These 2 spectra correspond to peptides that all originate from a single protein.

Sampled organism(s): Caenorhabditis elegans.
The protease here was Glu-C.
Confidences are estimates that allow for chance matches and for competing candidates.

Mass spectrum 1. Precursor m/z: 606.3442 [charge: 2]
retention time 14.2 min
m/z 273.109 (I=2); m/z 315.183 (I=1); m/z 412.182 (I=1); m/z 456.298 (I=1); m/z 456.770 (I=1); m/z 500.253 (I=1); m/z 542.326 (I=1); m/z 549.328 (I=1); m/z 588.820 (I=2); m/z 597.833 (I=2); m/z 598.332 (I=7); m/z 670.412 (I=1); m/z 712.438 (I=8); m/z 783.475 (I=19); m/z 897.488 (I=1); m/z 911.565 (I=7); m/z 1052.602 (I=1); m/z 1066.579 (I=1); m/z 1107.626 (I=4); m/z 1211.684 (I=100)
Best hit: NWKAGLNLPAK - confident
Fragment annotation:
542.33: y5
712.44: y7
783.48: y8
911.57: y9
549.33: y10²⁺
500.25: b4
897.49: b8
597.83: parent-NH3²⁺
1211.68: parent

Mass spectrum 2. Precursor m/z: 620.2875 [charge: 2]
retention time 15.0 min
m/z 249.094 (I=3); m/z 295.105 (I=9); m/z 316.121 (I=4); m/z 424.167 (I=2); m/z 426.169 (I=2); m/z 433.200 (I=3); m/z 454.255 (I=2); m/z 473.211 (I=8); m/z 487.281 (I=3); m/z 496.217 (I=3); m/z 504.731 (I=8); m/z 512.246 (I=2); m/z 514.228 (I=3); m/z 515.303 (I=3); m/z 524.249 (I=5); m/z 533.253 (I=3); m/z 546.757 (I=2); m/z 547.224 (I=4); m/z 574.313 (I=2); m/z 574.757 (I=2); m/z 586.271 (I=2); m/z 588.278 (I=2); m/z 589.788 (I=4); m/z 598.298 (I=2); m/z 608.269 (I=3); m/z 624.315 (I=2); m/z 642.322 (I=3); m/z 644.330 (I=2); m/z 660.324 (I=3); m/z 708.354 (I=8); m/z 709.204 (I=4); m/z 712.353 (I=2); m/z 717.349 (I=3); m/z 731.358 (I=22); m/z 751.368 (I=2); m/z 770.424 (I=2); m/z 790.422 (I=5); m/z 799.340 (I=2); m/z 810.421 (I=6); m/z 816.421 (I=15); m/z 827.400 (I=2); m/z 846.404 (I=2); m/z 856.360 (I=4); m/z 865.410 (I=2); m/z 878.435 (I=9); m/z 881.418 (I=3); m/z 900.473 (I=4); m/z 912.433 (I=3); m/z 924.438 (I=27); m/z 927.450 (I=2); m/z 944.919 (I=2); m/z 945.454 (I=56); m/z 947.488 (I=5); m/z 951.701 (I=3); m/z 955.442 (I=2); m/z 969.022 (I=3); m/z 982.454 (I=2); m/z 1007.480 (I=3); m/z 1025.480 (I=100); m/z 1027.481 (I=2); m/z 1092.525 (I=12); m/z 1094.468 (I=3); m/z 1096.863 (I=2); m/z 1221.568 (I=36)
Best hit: DVTDTKGVEFE - confident
Fragment annotation:
424.17: y3
708.35: y6
924.44: y8
1025.48: y9
660.32: b6
717.35: b7
816.42: b8
945.45: b9
1092.53: b10
546.76: b10²⁺
1007.48: y9-H2O
504.73: y9-NH3²⁺
642.32: b6-H2O
927.45: b9-H2O

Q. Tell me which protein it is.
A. ATP-dependent RNA helicase cgh-1 (cgh-1, Q95YF3).

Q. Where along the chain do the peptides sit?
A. NWKAGLNLPAK (18-28), DVTDTKGVEFE (36-46).

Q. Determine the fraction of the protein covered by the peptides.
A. 22 of the 430 residues, or 5%.